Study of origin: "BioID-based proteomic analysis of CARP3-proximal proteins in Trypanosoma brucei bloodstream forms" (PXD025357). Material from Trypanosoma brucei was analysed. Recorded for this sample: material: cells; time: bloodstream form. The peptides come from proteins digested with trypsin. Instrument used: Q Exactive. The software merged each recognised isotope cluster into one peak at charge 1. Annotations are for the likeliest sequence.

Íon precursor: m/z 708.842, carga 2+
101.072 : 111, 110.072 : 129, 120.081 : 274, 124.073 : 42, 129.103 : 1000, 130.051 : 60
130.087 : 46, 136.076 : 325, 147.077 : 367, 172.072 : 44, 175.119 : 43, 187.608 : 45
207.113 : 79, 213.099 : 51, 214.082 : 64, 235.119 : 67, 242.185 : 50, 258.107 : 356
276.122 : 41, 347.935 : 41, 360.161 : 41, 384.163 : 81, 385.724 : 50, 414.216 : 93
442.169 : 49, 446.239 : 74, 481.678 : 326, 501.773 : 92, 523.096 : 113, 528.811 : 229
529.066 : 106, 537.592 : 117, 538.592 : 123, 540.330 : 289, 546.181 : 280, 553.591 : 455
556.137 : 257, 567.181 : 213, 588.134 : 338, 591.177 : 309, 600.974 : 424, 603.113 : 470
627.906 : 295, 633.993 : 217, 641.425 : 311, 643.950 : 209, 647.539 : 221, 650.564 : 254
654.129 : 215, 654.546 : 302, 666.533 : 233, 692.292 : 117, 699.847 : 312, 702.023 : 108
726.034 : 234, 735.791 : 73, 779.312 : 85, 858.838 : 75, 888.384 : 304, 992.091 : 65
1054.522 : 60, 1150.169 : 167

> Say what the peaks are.
147.08	y1 +Q
276.12	y2 +E
888.38	y7
242.19	b2 +KL
446.24	b8(2+)
1054.52	b9 +Y
130.05	y1-17
258.11	y2-18
699.85	prec-18(2+)
101.07	imm Q
110.07	imm H
136.08	imm Y

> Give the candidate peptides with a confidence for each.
{"KLESAPHQYSEQ": "99%"}

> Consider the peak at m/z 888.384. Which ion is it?
The m/z 888.384 peak is y7, meaning the last 7 residues (PHQYSEQ), charge 1+.